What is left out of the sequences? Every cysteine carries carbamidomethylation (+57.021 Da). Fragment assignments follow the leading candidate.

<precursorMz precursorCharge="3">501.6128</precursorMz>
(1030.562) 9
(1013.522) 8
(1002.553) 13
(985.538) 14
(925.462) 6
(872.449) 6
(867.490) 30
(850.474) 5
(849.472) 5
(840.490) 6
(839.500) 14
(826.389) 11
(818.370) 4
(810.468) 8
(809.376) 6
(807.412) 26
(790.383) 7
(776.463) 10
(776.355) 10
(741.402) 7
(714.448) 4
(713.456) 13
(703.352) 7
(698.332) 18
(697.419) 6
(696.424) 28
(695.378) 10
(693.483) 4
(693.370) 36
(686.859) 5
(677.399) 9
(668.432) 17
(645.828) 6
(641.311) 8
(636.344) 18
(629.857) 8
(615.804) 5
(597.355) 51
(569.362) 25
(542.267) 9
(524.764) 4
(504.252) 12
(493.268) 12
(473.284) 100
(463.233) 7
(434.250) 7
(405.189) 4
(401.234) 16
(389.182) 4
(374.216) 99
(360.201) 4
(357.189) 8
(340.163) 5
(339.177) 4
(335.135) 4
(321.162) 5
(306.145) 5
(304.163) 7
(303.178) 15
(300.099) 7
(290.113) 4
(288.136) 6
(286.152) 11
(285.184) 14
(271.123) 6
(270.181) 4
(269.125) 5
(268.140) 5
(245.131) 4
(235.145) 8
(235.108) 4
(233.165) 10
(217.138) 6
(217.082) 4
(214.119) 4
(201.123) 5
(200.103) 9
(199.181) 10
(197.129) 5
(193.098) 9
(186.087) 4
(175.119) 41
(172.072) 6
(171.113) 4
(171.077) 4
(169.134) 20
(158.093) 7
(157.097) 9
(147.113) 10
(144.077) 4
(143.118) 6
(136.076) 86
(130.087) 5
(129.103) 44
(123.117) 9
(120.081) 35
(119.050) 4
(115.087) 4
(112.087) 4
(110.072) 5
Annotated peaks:
- 175.119: y1 +R
- 303.178: y2 +Q
- 374.216: y3 +A
- 473.284: y4 +V
- 636.344: y5 +Y
- 693.370: y6 +G
- 807.412: y7 +N
- 629.857: y11^2
- 695.378: y12^2 +M
- 245.131: b2 +LM
- 401.234: b3 +R
- 201.123: b3^2
- 597.355: b5 +PV
- 696.424: b6 +V
- 810.468: b7 +N
- 867.490: b8 +G
- 434.250: b8^2
- 1030.562: b9 +Y
- 158.093: y1-NH3
- 286.152: y2-NH3
- 357.189: y3-NH3
- 790.383: y7-NH3
- 686.859: y12-NH3^2
- 849.472: b8-H2O
- 1013.522: b9-NH3
- 217.138: a2
- 569.362: a5
- 668.432: a6
- 839.500: a8
- 1002.553: a9
- 143.118: int. VA-CO
- 144.077: int. NG-CO
- 169.134: int. PV-CO
- 171.113: int. VA
- 172.072: int. NG
- 197.129: int. PV
- 200.103: int. AQ
- 214.119: int. VN
- 335.135: int. NGY
- 112.087: immonium R-NH3
- 136.076: immonium Y
- 850.474: b8-H2O iso1
Assignment: LMRPVVNGYVAQR [near certain, 99%]
Modified residues: none
Monoisotopic mass: 1501.8188 Da
Mass error: -1.4 ppm
Explained intensity: 63%
Observed mass: 1501.817 Da
Stretches of unproven order: P4-V5

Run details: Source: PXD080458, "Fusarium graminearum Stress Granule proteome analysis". Species: Fusarium graminearum. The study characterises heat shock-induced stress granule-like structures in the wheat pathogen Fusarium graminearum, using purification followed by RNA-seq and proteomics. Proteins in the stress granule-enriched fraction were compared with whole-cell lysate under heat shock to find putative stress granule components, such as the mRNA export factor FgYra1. Conditions of this sample: extract: stress granule-enriched fraction. Digestion enzyme: trypsin. Source instrument: Q Exactive.